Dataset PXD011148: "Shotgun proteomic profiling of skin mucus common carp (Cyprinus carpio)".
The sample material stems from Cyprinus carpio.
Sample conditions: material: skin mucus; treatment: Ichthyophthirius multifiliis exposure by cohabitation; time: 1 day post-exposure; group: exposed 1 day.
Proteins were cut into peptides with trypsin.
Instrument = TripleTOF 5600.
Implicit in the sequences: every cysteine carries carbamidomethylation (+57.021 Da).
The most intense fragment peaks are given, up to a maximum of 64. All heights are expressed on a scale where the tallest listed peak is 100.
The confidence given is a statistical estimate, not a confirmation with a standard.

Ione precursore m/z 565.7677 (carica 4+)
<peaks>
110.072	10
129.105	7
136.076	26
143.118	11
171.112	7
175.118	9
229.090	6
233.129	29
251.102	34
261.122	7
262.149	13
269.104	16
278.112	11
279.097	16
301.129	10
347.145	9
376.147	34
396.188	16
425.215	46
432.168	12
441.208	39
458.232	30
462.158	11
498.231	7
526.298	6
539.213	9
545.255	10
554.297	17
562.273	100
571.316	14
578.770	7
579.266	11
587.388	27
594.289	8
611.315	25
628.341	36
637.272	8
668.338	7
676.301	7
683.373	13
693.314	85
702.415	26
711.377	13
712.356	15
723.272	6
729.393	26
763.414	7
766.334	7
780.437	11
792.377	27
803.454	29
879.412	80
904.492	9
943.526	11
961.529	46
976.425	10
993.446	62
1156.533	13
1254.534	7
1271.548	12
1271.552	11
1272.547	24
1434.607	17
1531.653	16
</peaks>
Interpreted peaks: {"imm(H)": 110.07, "imm(Y)": 136.08, "internal LG-CO": 143.12, "internal LG": 171.11, "y1": 175.12, "internal PY-CO": 233.13, "internal YS": 251.10, "internal PY": 261.12, "y2": 262.15, "internal MH": 269.10, "internal YN": 278.11, "internal YD": 279.10, "internal HY": 301.13, "internal PYD": 376.15, "y3": 425.22, "internal MHY": 432.17, "b4-NH3": 441.21, "b4": 458.23, "internal PYDY": 539.21, "y4-NH3": 545.26, "b5-NH3": 554.30, "y4": 562.27, "b5": 571.32, "y9 2+": 578.77, "b6-NH3": 611.32, "b6": 628.34, "y5": 693.31, "b7-H2O": 711.38, "b7-NH3": 712.36, "b7": 729.39, "y12 2+": 766.33, "y6": 792.38, "y7": 879.41, "y8-NH3": 976.43, "y8": 993.45, "y9": 1156.53, "y10-NH3": 1254.53, "y10": 1271.55, "y11": 1434.61, "y12": 1531.65}
Hits:
* KTNNLGTPYDYNSVMHYSR (prob. 0.99)
Elemental formula: C98H146N28O32S; Precursor mass error: +1.7 ppm; Explained intensity: 75%; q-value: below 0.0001; Residues whose order the peaks leave open: K1-N4